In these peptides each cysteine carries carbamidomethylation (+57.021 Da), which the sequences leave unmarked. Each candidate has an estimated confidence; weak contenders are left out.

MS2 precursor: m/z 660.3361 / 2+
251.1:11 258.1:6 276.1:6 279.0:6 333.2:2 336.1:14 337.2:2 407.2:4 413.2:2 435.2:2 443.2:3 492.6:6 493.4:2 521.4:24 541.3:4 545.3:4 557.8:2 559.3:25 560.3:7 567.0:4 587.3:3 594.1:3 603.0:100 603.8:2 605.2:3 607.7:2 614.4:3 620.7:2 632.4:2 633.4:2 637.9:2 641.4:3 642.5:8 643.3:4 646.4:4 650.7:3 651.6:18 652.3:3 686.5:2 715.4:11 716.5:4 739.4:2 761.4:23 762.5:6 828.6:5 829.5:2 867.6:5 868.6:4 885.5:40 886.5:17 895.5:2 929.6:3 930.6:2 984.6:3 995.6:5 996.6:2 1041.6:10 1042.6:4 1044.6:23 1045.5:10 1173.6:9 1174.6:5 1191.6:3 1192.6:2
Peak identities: {"y2": 276.1, "y5": 559.3, "y6": 715.4, "y7": 828.6, "y8": 885.5, "y8++": 443.2, "y9": 984.6, "y10": 1041.6, "y10++": 521.4, "y11++": 603.0, "b2": 279.0, "b3": 336.1, "b4": 435.2, "b6": 605.2, "b7": 761.4, "b10": 1044.6, "b11": 1173.6, "y2-H2O": 258.1, "y5-H2O": 541.3, "y8-H2O": 867.6, "b6-H2O": 587.3, "a2": 251.1, "a4": 407.2, "p-H2O++": 651.6, "y5 isotope": 560.3, "y6 isotope": 716.5, "b7 isotope": 762.5, "y7 isotope": 829.5, "y8 isotope": 886.5, "y10 isotope": 1042.6, "b10 isotope": 1045.5, "b11 isotope": 1174.6}
Assignment: DYGVGLRPGEEK
Probability correct: 0.99
Error: +4.5 ppm; Intensity explained: 82%; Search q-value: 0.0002; Species: Mycobacterium tuberculosis; Observed mass: 1318.658 Da; Stretches of unproven order: P8-E10

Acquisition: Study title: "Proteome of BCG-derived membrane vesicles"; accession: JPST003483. The sample was sourced from Mycobacterium tuberculosis variant bovis BCG. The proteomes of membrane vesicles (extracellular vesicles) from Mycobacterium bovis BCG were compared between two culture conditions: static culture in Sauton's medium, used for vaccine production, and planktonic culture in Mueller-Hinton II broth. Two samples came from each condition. Vesicle proteins (10 µg) separated by 12% SDS-PAGE, Coomassie stained, 4 gel pieces per lane excised, reduced, alkylated, trypsin in-gel digested; nanoLC-MS/MS on Orbitrap Velos Pro with Advance UHPLC. Sample details: strain: BCG; material: membrane vesicles; extract: SDS-PAGE in-gel tryptic digest. Digestion of the proteins employed trypsin. Instrument: LTQ Orbitrap Velos Pro. Fragments were measured at unit resolution, so match them within 0.5 m/z.